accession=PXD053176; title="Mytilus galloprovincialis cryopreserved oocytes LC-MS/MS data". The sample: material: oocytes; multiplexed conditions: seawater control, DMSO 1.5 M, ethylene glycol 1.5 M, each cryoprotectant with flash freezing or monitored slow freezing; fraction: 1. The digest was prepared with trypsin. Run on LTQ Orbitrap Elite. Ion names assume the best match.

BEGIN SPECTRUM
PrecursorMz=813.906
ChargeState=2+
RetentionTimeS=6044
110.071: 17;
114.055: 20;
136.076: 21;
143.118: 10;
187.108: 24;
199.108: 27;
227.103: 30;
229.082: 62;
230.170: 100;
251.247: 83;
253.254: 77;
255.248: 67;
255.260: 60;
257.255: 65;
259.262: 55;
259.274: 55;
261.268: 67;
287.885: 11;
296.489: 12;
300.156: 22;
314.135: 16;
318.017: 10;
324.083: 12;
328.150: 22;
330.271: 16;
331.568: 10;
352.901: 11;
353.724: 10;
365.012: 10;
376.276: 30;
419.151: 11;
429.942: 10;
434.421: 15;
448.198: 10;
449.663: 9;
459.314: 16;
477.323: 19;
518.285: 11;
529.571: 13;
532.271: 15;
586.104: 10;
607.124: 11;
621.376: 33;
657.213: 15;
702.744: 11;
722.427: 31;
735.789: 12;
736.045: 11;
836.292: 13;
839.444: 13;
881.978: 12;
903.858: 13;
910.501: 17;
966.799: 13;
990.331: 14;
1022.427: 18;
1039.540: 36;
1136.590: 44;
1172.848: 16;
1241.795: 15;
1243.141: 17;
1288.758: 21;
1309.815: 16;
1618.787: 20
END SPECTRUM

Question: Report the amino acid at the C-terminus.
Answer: The residue is lysine (K).

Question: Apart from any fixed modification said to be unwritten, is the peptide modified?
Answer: Yes, this peptide has acetylation on the N-terminus and a TMT 6/10/11-plex tag on K13.

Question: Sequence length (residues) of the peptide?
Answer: 13 amino acid residues.

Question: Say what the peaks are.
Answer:
b1: 114.06
imm(Y): 136.08
b2: 229.08
intact tag: 230.17
a3: 300.16
internal PES: 314.14
b3: 328.15
y1: 376.28
y2-H2O: 459.31
y2: 477.32
y4: 621.38
y5: 722.43
y7: 910.50
y8: 1039.54
y9: 1136.59

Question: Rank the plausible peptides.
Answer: (+42.01)-ADVYPESTTGSTK(+229.16) [0.99]

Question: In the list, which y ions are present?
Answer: y1, y2, y4, y5, y7, y8 and y9.